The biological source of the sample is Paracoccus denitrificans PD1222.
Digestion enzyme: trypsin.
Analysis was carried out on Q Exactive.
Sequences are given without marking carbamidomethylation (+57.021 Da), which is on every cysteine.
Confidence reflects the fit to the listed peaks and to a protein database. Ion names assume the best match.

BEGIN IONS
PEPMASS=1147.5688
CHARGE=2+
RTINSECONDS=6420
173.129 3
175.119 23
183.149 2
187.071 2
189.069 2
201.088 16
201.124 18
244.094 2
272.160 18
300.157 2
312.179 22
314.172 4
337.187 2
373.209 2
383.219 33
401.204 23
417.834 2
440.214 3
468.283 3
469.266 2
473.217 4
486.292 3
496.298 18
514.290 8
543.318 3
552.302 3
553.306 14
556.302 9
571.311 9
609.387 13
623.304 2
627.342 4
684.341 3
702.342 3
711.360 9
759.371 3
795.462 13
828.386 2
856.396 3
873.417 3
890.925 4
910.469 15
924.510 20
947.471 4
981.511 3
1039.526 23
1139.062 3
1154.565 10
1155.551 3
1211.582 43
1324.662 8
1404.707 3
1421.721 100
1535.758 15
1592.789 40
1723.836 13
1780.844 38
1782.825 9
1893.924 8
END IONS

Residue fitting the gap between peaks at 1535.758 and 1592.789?
Here the gap is 57.031, a match for glycine (G) with its residue mass of 57.021.

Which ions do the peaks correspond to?
y1 +R at 175.119 | y2 +H at 312.179 | y3 +A at 383.219 | y4 +L at 496.298 | y5 +L at 609.387 | y6 +W at 795.462 | y7 +E at 924.510 | y8 +D at 1039.526 | y9 +D at 1154.565 | y10 +G at 1211.582 | y11 +L at 1324.662 | y12 +P at 1421.721 | y12²⁺ at 711.360 | y13 +N at 1535.758 | y14 +G at 1592.789 | y15 +M at 1723.836 | y16 +G at 1780.844 | y16²⁺ at 890.925 | y17 +L at 1893.924 | y17²⁺ at 947.471 | b2 +SL at 201.124 | b3 +A at 272.160 | b4 +E at 401.204 | b5 +L at 514.290 | b6 +G at 571.311 | b7 +M at 702.342 | b8 +G at 759.371 | b9 +N at 873.417 | y12-NH3 at 1404.707 | b6-H2O at 553.306 | b7-H2O at 684.341 | b9-NH3 at 856.396 | a2 at 173.129 | a4 at 373.209 | a5 at 486.292 | a6 at 543.318 | parent-NH3²⁺ at 1139.062 | GM internal at 189.069 | AE internal at 201.088 | ELG internal at 300.157 | LAE internal at 314.172

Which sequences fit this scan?
SLAELGMGNPLGDDEWLLAHR, probability 0.99

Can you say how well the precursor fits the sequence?
m/z calculated: 1147.5653. Resulting error: +3.0 ppm.

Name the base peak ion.
The peak at m/z 1421.721 comes from y12, that is, the last 12 residues (PLGDDEWLLAHR), charge 1+.